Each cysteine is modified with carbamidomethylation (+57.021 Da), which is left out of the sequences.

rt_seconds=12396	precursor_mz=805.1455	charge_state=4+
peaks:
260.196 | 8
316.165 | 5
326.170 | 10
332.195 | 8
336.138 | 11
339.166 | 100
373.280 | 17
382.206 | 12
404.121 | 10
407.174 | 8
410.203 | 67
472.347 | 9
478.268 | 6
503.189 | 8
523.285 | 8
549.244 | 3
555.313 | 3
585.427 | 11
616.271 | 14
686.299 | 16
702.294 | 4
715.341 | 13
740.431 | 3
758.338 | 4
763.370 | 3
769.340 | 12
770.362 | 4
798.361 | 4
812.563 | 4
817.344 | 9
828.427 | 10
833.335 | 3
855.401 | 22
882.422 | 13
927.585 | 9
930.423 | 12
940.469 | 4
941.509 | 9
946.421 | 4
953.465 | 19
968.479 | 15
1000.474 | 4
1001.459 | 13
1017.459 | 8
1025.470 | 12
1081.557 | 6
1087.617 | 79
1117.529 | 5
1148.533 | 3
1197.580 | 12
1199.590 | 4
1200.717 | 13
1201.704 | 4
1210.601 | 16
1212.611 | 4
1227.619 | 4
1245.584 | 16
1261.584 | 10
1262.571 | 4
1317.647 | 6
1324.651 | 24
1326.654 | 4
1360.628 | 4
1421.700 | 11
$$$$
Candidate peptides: {"GMFALLPLDTFSHGILENPFALM[Oxidation]HQMDR": 0.70, "GM[Oxidation]FALLPLDTFSHGILENPFALMHQMDR": 0.10}
Localization is not certain.
Interpreted peaks, taking the likeliest candidate: b3 = 336.138 | b4 = 407.174 | y4 = 549.244 | y5 = 686.299 | y6-CH4SO = 769.340 | y6 = 833.335 | y7-CH4SO = 882.422 | y7 = 946.421 | y8-CH4SO = 953.465 | y8 = 1017.459 | y10-CH4SO = 1197.580 | y10 = 1261.584 | b24-NH3++ = 1326.654

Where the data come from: Sample source (organism): Schistosoma mansoni. Experimental condition: material: male head; time: adult, 45 days after mouse infection; sex: male. The protease here was trypsin.